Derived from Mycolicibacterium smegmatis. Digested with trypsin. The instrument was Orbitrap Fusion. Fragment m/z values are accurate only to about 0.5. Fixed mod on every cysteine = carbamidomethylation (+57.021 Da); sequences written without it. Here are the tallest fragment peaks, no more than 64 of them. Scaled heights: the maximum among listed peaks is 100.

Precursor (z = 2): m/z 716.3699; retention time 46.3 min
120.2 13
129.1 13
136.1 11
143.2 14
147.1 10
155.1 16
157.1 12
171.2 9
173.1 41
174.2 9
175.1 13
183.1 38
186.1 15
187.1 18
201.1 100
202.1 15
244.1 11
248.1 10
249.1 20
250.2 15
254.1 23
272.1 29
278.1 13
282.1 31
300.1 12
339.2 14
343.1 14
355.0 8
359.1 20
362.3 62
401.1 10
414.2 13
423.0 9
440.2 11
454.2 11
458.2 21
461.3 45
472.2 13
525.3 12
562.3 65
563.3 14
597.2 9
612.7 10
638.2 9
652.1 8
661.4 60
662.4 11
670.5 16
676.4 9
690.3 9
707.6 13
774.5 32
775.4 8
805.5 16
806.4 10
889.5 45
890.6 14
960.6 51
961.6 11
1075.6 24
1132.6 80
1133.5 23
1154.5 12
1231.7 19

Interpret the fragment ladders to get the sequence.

Precursor neutral mass is 1430.725 Da (m/z 716.3699, charge state 2+).

With water plus a proton (19.018) as the starting point, the y ladder from the C-terminus reads:
y1 147.1: +128.1 = K/Q
y2 248.1: +101.0 = T
y ion 362.3: +114.2 = perhaps N, or G + G
y ion 461.3: +99.0 = V
y ion 562.3: +101.0 = T
y ion 661.4: +99.1 = V
y ion 774.5: +113.1 = L/I
y ion 889.5: +115.0 = D
y ion 960.6: +71.1 = A
y ion 1075.6: +115.0 = D
y ion 1132.6: +57.0 = G
y ion 1231.7: +99.1 = V
Final y -> MH+: 200.0 = a gap that may be A + E, or L/I + S, or T + V (this step gives no order)

The b ions, taken from the N-terminus, build up from a proton (1.007):
b2 201.1: +200.1 = a gap that may be A + E, or L/I + S, or T + V (this step gives no order)
b3 300.1: +99.0 = V
b5 472.2: +172.1 = a gap that may be A + T, or D + G (this step gives no order)

Sequence with mass gaps: [gap 200.1]VGDADLVTV[gap 114.2]T(K/Q). I and L are not distinguished.

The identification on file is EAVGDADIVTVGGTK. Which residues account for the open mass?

- EA: calculated 200.080, observed 200.1
- GG: calculated 114.043, observed 114.2
Peptide mass: 1430.725 Da (calculated).

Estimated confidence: near certain, 99%
Fragment annotation:
201.1: b(2)
1132.6: y(12)
562.3: y(6)
362.3: y(4)
661.4: y(7)
960.6: y(10)
461.3: y(5)
889.5: y(9)
173.1: a(2)
183.1: b(2)-H2O
774.5: y(8)
282.1: b(3)-H2O
1075.6: y(11)
1133.5: y(12) isotope
1231.7: y(13)
339.2: b(4)-H2O
890.6: y(9) isotope
563.3: y(6) isotope
472.2: b(5)
707.6: prec-H2O^2
129.1: y(1)-H2O
525.3: b(6)-H2O
300.1: b(3)
454.2: b(5)-H2O
961.6: y(10) isotope
662.4: y(7) isotope
147.1: y(1)
248.1: y(2)
652.1: y(14)^2
775.4: y(8) isotope